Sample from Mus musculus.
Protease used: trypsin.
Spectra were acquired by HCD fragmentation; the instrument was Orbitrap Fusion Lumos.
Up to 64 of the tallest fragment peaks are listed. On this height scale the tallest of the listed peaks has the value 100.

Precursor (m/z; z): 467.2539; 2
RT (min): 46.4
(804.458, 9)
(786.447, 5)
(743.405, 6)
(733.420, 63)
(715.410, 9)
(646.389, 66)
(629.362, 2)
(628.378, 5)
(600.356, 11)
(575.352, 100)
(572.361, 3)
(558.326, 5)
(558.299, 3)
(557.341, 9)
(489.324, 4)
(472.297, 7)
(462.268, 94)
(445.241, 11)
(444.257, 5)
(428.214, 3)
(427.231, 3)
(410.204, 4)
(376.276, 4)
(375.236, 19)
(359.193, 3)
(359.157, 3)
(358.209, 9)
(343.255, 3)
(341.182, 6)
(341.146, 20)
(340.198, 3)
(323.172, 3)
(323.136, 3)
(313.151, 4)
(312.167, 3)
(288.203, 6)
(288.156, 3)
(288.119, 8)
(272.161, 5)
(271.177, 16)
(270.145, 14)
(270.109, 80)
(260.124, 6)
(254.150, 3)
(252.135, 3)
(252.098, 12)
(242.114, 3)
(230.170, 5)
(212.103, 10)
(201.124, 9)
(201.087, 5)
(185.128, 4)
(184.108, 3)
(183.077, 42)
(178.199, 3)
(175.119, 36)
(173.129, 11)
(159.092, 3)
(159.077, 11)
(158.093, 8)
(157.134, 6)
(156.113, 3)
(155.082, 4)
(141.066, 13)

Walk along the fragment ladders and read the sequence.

Neutral mass 932.493 Da (precursor m/z 467.2539, 2+).

y series, C-terminal end first, starting from the mass of water plus a proton (19.018):
y1 175.119: +156.101 = R
y2 288.203: +113.084 = L/I
y3 375.236: +87.033 = S
y4 462.268: +87.032 = S
y5 575.352: +113.084 = L/I
y6 646.389: +71.037 = A
y7 733.420: +87.031 = S
y8 804.458: +71.038 = A
Last y -> MH+ (whole peptide): 129.04 = a mass that would fit E

Reading from the N-terminal end, the b series starts at a proton (1.007):
b2 201.087: +200.080 = maybe A + E; order not shown
b3 288.119: +87.032 = S
b4 359.157: +71.038 = A

Putting the steps together: [129.04]ASALSSLR. This is not a full sequence. Read L as L or I.

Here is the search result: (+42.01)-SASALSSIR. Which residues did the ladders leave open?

Gap 129.04 -> (+42.01)-S (129.043)
The peptide's calculated mass is 932.493 Da.

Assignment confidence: 99%
Peaks accounted for: 141.066 is int AS-H2O | 157.134 is int AL-CO | 158.093 is y1-NH3 | 159.077 is int AS | 173.129 is int LS-CO | 175.119 is y1 | 183.077 is b2-H2O | 185.128 is int AL | 201.087 is b2 | 201.124 is int LS | 254.150 is int SAL-H2O | 260.124 is a3 | 270.109 is b3-H2O | 270.145 is int LSS-H2O | 271.177 is y2-NH3 | 272.161 is int SAL | 288.119 is b3 | 288.156 is int LSS | 288.203 is y2 | 341.146 is b4-H2O | 358.209 is y3-NH3 | 359.157 is b4 | 359.193 is int SALS | 375.236 is y3 | 444.257 is y4-H2O | 445.241 is y4-NH3 | 462.268 is y4 | 557.341 is y5-H2O | 558.326 is y5-NH3 | 575.352 is y5 | 628.378 is y6-H2O | 629.362 is y6-NH3 | 646.389 is y6 | 715.410 is y7-H2O | 733.420 is y7 | 786.447 is y8-H2O | 804.458 is y8